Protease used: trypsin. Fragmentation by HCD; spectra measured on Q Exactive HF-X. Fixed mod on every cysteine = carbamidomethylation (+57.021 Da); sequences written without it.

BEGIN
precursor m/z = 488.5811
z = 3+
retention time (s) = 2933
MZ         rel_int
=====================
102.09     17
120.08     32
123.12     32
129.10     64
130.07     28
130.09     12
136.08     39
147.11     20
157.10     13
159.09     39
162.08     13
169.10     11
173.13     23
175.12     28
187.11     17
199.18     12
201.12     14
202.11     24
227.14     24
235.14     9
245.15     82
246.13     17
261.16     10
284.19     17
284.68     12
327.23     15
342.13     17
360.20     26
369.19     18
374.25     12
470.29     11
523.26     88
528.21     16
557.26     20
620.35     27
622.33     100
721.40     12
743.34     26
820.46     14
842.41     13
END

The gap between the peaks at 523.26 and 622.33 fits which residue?
A difference of 99.07 is observed; it matches valine (V), residue mass 99.07.

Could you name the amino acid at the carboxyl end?
Arginine [R].

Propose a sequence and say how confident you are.
* KSPEDWVVYNAR | 0.99

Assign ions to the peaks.
136.08 is immonium Y | 157.10 is b3 2+ | 159.09 is immonium W | 175.12 is y1 | 342.13 is internal PED | 360.20 is y3 | 523.26 is y4 | 528.21 is internal PEDW | 557.26 is b5 | 622.33 is y5 | 721.40 is y6 | 743.34 is b6 | 842.41 is b7

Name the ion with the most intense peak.
m/z: 622.33 | Ion: y5 | Description: the last 5 residues (VYNAR), charge 1+